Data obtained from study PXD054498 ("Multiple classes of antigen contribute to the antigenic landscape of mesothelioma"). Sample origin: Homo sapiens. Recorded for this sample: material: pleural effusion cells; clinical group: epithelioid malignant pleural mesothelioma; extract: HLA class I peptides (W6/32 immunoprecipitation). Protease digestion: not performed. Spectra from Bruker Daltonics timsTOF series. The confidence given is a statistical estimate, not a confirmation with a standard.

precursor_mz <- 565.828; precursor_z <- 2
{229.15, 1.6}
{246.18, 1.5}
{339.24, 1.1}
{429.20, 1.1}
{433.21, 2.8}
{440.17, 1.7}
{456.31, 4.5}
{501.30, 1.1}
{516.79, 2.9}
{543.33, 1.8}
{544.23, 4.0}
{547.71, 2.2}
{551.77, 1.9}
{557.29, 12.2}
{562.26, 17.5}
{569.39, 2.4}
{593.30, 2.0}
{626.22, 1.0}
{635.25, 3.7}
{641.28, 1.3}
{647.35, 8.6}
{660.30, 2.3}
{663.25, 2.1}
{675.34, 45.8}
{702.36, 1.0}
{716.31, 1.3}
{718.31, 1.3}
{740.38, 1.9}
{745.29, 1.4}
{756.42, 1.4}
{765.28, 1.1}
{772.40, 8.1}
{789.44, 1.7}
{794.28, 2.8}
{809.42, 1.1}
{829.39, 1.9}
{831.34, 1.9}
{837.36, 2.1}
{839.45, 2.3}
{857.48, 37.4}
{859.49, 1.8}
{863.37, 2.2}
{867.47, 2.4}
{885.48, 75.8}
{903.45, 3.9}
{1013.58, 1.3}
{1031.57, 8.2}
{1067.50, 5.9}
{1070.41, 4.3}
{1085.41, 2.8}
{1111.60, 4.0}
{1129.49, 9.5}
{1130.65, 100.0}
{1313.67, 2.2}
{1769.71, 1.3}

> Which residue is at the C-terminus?
Valine, symbol V.

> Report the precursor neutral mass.
First m/z − 1.00728, then × 2: 1129.641 Da.

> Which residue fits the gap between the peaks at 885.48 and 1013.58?
Between the peaks lies a gap of 128.10, matching lysine (K), for which the residue mass is 128.09.

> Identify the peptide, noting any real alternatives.
ERFEIPIKV 0.99

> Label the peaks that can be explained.
229.15 (y2-17) | 246.18 (y2) | 339.24 (int(PIK)) | 433.21 (b3) | 456.31 (y4) | 501.30 (y8^2) | 544.23 (b4-18) | 562.26 (b4) | 569.39 (y5) | 647.35 (a5) | 675.34 (b5) | 772.40 (b6) | 857.48 (a7) | 867.47 (b7-18) | 885.48 (b7) | 1013.58 (b8) | 1130.65 (prec)

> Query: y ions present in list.
y2, y4, y5 and y8.

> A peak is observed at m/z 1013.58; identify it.
You are looking at b8 at m/z 1013.58, which corresponds to the first 8 residues (ERFEIPIK), charge 1+.

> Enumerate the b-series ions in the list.
b3, b4, b5, b6, b7 and b8.

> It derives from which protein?
Long-chain-fatty-acid--CoA ligase 4 (ACSL4, O60488), residues 663 to 671.